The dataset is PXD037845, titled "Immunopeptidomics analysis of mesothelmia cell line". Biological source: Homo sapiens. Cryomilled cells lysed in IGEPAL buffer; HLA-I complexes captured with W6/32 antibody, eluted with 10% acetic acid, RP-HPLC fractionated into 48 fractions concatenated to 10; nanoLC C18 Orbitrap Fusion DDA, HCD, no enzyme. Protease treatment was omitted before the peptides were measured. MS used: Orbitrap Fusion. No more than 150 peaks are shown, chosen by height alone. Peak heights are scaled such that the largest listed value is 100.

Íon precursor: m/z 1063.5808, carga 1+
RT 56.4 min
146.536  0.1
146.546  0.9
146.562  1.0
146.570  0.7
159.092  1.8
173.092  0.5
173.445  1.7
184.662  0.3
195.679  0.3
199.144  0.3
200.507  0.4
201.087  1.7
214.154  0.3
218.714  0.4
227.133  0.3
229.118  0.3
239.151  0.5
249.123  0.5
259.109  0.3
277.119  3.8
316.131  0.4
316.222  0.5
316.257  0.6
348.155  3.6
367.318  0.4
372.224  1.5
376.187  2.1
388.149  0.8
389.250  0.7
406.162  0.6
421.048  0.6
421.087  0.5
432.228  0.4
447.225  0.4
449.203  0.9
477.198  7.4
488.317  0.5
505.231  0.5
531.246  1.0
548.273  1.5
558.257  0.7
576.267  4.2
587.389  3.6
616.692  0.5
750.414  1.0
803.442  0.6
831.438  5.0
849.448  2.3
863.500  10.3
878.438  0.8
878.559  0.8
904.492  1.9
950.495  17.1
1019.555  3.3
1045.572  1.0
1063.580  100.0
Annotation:
y_3 +RTI 389.250
y_4 +V 488.317
y_5 +V 587.389
y_7 +FE 863.500
b_2 +AE 201.087
b_3 +F 348.155
b_4 +E 477.198
b_5 +V 576.267
b_7 +VR 831.438
b_5-H2O 558.257
a_2 173.092
a_4 449.203
a_5 548.273
a_7 803.442
precursor-H2O 1045.572
precursor 1063.580
internal VV 199.144
internal EV 229.118
internal EF-CO 249.123
internal EF-H2O 259.109
internal EF 277.119
internal FEV 376.187
internal EFE-H2O 388.149
internal EFE 406.162
internal EFEV 505.231
Peptide: AEFEVVRTI 0.99
Matched intensity: 78%